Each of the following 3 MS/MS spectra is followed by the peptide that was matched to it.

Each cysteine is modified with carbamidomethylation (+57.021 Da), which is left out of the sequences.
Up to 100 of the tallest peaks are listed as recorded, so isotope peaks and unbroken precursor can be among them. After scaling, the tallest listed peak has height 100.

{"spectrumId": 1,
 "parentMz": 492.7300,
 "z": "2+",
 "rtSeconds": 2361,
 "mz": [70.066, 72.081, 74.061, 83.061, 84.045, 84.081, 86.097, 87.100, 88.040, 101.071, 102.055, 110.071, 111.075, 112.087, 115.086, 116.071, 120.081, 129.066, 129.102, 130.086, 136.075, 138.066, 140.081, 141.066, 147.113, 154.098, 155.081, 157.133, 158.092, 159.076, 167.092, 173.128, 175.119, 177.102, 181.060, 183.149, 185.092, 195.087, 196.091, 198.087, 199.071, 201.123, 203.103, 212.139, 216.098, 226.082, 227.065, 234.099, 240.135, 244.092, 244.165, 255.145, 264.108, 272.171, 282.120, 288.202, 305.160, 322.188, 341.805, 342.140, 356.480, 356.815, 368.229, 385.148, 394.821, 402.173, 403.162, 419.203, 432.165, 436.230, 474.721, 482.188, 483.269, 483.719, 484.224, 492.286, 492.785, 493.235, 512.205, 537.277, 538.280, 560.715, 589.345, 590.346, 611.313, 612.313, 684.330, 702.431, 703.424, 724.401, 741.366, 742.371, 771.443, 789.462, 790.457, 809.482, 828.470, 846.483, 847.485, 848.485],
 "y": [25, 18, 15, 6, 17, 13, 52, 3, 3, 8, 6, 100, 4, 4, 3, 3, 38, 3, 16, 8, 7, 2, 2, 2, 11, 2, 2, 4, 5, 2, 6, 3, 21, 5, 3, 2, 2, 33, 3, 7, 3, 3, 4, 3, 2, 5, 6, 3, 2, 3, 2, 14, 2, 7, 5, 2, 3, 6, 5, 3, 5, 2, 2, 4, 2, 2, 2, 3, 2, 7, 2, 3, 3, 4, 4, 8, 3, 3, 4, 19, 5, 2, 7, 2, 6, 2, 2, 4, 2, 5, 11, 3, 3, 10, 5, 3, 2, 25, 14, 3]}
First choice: QDGFTNFR 0.99
Peaks accounted for: 74.06 -> immonium T, 84.05 -> immonium Q-NH3, 88.04 -> immonium D, 101.07 -> a1, 112.09 -> immonium R-NH3, 120.08 -> immonium F, 158.09 -> y1-NH3, 175.12 -> y1, 216.10 -> a2, 226.08 -> b2-H2O, 227.07 -> b2-NH3, 244.09 -> b2, 305.16 -> y2-NH3, 322.19 -> y2, 419.20 -> y3-NH3, 436.23 -> y3, 483.72 -> p-H2O^2+, 484.22 -> p-H2O^2+ 13C, 537.28 -> y4, 538.28 -> y4 13C, 741.37 -> y6, 742.37 -> y6 13C

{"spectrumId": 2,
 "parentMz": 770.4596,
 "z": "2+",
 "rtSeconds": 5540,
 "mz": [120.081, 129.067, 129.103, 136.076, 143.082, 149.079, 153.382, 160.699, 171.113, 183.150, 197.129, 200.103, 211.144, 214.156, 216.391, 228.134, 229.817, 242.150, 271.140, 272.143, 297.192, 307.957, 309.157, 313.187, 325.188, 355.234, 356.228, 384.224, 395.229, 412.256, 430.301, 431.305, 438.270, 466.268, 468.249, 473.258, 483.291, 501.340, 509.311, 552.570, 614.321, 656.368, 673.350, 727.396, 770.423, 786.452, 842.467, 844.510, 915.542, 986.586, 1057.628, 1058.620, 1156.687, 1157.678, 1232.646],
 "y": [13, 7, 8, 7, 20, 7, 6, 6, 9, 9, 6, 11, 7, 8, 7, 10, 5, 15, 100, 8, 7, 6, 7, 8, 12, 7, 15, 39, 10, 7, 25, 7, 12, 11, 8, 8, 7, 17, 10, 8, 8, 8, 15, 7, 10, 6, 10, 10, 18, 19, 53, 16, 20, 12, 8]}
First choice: AAQLVAAAETIAGLIK 0.99
Peaks accounted for: 129.07 -> int(AG), 129.10 -> y1-H2O, 143.08 -> b2, 171.11 -> int(VA), 200.10 -> int(AQ), 214.16 -> int(QL-CO), 242.15 -> int(QL), 271.14 -> b3, 272.14 -> b3 13C, 313.19 -> int(AQL), 355.23 -> int(LVAA), 356.23 -> a4, 384.22 -> b4, 412.26 -> int(AQLV), 430.30 -> y4, 431.31 -> y4 13C, 466.27 -> b5-NH3, 483.29 -> b5, 501.34 -> y5, 844.51 -> y8, 915.54 -> y9, 986.59 -> y10, 1057.63 -> y11, 1156.69 -> y12

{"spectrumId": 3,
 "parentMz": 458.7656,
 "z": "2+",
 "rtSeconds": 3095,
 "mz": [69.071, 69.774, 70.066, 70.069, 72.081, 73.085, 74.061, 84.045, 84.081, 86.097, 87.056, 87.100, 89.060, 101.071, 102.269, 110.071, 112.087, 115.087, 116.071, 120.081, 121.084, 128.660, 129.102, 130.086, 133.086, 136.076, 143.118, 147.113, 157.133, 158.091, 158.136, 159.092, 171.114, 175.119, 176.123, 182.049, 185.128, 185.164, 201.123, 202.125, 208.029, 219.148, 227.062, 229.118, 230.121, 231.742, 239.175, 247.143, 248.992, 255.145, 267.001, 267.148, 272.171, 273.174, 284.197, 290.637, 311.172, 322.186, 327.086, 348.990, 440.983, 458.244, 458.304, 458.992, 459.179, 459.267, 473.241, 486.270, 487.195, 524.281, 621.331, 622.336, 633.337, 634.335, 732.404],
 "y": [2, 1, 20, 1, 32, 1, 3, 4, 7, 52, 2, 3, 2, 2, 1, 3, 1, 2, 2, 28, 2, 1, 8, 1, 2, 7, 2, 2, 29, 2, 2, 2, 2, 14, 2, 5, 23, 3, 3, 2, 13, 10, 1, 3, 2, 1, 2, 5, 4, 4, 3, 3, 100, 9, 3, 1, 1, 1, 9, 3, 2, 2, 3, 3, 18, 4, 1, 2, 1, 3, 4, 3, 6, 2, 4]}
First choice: ALVFVDPR 0.95
Peaks accounted for: 70.07 -> immonium P, 72.08 -> immonium V, 73.09 -> immonium V 13C, 86.10 -> immonium L/I, 87.10 -> immonium L/I 13C, 112.09 -> immonium R-NH3, 120.08 -> immonium F, 121.08 -> immonium F 13C, 157.13 -> a2, 158.09 -> y1-NH3, 158.14 -> a2 13C, 175.12 -> y1, 176.12 -> y1 13C, 185.13 -> b2, 219.15 -> int(VF-CO), 247.14 -> int(VF), 255.15 -> y2-NH3, 272.17 -> y2, 273.17 -> y2 13C, 284.20 -> b3, 486.27 -> y4, 633.34 -> y5, 634.34 -> y5 13C, 732.40 -> y6

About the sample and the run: Digested with trypsin. The instrument in this experiment was Q Exactive; ions were fragmented by HCD.